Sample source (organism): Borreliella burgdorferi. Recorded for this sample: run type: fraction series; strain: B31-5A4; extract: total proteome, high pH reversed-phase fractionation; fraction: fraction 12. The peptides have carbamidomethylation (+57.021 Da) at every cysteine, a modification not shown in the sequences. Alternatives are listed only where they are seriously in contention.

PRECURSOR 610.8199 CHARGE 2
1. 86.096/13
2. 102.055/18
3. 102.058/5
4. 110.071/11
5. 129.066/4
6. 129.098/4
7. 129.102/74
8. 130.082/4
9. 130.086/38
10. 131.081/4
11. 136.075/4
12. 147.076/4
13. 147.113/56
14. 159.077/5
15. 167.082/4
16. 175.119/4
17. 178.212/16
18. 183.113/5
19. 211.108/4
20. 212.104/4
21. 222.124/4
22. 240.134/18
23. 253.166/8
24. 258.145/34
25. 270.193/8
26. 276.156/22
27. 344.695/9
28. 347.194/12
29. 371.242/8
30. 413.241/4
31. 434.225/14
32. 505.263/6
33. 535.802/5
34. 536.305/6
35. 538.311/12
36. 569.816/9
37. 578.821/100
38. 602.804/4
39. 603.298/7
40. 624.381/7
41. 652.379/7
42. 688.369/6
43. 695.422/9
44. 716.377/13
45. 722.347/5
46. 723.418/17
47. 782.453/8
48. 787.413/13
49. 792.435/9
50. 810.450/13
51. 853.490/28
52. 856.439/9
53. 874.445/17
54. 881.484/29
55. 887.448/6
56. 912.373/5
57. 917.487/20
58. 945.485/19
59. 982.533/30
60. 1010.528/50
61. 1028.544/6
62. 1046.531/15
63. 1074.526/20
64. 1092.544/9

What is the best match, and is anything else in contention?
LREM(+15.99)GIASAEK (0.99)

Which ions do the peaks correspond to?
p-CH4SO++ 578.82
y1-H2O 129.10
y1 147.11
b10-CH4SO 1010.53
y1-NH3 130.09
y2-H2O 258.15
b9-CH4SO 881.48
y2 276.16
a9 917.49
b10 1074.53
b9 945.49
immonium E 102.06
b8 874.45
b7-CH4SO 723.42
a10 1046.53
y4 434.23
b7 787.41
b8-CH4SO 810.45
immonium L/I 86.10
b6 716.38
y3 347.19
b8-H2O 856.44
a3 371.24
b2-NH3 253.17
b2 270.19
b6-CH4SO 652.38
b5 603.30
y9-CH4SO 887.45
y5 505.26

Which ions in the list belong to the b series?
b2, b5, b6, b7, b8, b9 and b10.

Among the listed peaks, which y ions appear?
y1, y2, y3, y4 and y5.

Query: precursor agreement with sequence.
The calculated m/z equals 610.8188; accordingly, the error equals +1.8 ppm.

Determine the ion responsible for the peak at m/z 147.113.
m/z 147.113 corresponds to y1, i.e. the last residue (K), charge 1+.